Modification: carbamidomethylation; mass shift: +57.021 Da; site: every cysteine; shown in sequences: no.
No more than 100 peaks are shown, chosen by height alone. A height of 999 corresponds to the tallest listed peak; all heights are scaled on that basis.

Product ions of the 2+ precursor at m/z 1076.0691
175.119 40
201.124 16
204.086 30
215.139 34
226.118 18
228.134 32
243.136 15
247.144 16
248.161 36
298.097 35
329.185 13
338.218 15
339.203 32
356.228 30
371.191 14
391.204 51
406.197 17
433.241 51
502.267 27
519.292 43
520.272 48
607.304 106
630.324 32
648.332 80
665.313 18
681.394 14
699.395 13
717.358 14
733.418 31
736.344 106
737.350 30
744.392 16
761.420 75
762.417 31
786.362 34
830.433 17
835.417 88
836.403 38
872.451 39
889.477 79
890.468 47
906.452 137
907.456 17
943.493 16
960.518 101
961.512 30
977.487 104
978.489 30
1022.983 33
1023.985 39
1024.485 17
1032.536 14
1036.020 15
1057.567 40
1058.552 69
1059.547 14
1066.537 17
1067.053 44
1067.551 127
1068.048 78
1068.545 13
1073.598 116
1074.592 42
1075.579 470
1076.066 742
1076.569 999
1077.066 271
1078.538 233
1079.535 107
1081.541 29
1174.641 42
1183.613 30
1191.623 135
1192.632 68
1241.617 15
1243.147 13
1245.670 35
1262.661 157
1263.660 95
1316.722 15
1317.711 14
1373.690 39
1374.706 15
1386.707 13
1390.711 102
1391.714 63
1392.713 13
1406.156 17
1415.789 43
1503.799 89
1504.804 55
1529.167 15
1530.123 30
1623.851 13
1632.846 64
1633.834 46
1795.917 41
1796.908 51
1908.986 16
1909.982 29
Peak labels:
int IT	215.139
b2-NH3	226.118
int NL	228.134
y2	248.161
b3-H2O	338.218
b3-NH3	339.203
b3	356.228
int ELQ	371.191
int LYE	406.197
y4	433.241
b4-NH3	502.267
b4	519.292
y5	520.272
y6	607.304
b5-H2O	630.324
b5	648.332
b13-H2O^2	699.395
y7	736.344
y7 M+1	737.350
b6-NH3	744.392
b6	761.420
b6 M+1	762.417
y8	835.417
b7-NH3	872.451
b7	889.477
y9	906.452
y9 M+1	907.456
b8-NH3	943.493
b8	960.518
y10	977.487
y10 M+1	978.489
precursor-H2O^2	1067.053
precursor-NH3^2	1067.551
precursor-NH3^2 M+1	1068.048
precursor-NH3^2 M+2	1068.545
b9	1073.598
b9 M+1	1074.592
precursor^2	1076.066
precursor^2 M+1	1076.569
precursor^2 M+2	1077.066
y11	1078.538
y11 M+1	1079.535
b10	1174.641
y12	1191.623
y12 M+1	1192.632
b11	1245.670
y13	1262.661
y13 M+1	1263.660
b12	1316.722
y14-NH3	1373.690
y14-NH3 M+1	1374.706
y14	1390.711
y14 M+1	1391.714
y14 M+2	1392.713
b13	1415.789
y15	1503.799
y15 M+1	1504.804
y16	1632.846
y17	1795.917
y17 M+1	1796.908
y18	1908.986
y18 M+1	1909.982
Ranked matches:
#1 KNLYELQAITAAVESSGQTK [high]
Calculated monoisotopic mass: 2150.1219 Da
Intensity explained: 79%
Bond coverage: 16 of 19
Organism: Nematostella vectensis
Observed mass: 2150.124 Da
Stretches of unproven order: K1-N2, G17-Q18, T19-K20

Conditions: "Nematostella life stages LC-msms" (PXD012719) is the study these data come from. Sample: Nematostella vectensis. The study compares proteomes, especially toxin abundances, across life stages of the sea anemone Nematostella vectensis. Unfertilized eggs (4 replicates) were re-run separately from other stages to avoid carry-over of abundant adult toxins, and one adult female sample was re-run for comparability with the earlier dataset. Protein cleavage by trypsin. MS/MS on Q Exactive, fragmentation by HCD.